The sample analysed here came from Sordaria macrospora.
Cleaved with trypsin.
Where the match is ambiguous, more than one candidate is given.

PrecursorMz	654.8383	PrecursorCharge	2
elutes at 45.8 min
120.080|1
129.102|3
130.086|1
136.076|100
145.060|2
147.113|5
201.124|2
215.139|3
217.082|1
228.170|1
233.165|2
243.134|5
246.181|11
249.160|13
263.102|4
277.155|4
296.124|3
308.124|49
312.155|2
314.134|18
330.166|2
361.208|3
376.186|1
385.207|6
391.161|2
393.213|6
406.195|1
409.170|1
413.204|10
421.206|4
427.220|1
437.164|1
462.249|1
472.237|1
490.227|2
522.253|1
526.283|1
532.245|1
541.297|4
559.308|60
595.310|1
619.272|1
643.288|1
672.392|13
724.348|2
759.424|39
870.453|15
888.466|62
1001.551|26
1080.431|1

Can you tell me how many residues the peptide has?
12 residues long.

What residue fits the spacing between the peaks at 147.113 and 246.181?
Gap 99.068: valine (V), residue mass 99.068.

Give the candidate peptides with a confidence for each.
#1 SGYIESLPTDVK - firm

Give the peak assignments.
- 129.102: y1-H2O
- 130.086: y1-NH3
- 136.076: imm(Y)
- 145.060: b2
- 147.113: y1
- 201.124: SL internal
- 215.139: IE-CO internal
- 217.082: ES internal
- 228.170: y2-H2O
- 243.134: IE internal
- 246.181: y2
- 249.160: YI-CO internal
- 277.155: YI internal
- 296.124: PTD-H2O internal
- 308.124: b3
- 312.155: IES-H2O internal
- 314.134: PTD internal
- 330.166: IES internal
- 361.208: y3
- 393.213: a4
- 406.195: YIE internal
- 413.204: PTDV internal
- 421.206: b4
- 427.220: ESLP internal
- 532.245: b5-H2O
- 541.297: y5-H2O
- 559.308: y5
- 619.272: b6-H2O
- 672.392: y6
- 759.424: y7
- 870.453: y8-H2O
- 888.466: y8
- 1001.551: y9

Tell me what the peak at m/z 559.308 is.
The peak at m/z 559.308 belongs to y5, i.e. the last 5 residues (PTDVK), charge 1+.